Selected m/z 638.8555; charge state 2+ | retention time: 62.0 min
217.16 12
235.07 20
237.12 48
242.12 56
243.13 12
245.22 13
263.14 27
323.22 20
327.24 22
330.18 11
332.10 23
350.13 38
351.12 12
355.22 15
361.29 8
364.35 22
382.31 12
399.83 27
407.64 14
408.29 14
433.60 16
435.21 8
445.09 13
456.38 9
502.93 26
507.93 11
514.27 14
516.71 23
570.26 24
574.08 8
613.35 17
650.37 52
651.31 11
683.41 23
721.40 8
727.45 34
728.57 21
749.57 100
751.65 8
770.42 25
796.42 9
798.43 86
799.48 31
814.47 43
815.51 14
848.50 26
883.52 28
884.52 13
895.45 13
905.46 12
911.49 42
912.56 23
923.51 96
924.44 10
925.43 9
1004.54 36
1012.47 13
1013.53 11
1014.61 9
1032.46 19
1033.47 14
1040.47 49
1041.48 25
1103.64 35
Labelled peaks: 245.22 -> y2+ +IL, 382.31 -> y3+ +H, 814.47 -> y7+, 263.14 -> b2+ +FD, 350.13 -> b3+ +S, 796.42 -> b7+, 895.45 -> b8+ +V, 1032.46 -> b9+ +H, 332.10 -> b3-H2O+, 445.09 -> b4-H2O+, 235.07 -> a2+, 435.21 -> a4+, 507.93 -> y9++ or b9-H2O++, 351.12 -> b3+ isotope, 815.51 -> y7+ isotope, 1033.47 -> b9+ isotope
Plausible peptides:
1. FDSLPHVVHIL: 0.65

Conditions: The biological source of the sample is Arabidopsis thaliana. Conditions of this sample: genotype: DCS6 overexpression (YFP tag); treatment: immunoprecipitation bait DCS6 (YFP tag). The digestion used trypsin. Spectra from Orbitrap Fusion, fragmentation method HCD. Low-resolution MS/MS; allow 0.5 m/z on fragment masses.